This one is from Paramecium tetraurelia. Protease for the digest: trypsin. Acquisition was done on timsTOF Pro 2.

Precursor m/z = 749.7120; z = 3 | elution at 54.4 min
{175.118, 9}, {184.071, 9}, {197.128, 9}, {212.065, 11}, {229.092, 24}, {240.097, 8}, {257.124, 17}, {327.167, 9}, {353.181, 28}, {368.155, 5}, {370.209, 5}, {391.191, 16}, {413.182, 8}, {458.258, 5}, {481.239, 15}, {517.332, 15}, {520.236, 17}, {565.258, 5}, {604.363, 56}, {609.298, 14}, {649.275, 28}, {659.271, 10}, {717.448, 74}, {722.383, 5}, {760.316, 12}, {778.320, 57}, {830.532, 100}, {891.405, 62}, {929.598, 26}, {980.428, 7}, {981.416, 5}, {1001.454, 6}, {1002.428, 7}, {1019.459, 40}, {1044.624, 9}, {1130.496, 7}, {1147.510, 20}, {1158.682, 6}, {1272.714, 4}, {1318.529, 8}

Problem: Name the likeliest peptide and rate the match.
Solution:
1. NNTTTNNNTNNDVIISGSILK - very high, 99%

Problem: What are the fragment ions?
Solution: y8 (830.532), y7 (717.448), y6 (604.363), y9 (929.598), b2 (229.092), y5 (517.332), b7 (760.316), b2-NH3 (212.065), y10 (1044.624), b12 (1318.529), y12 (1272.714)

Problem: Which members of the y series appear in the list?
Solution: y5, y6, y7, y8, y9, y10 and y12.

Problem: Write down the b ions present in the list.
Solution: b2, b7 and b12.

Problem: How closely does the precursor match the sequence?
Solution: The expected m/z is 749.7119, making the error +0.1 ppm.

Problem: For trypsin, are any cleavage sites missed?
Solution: No.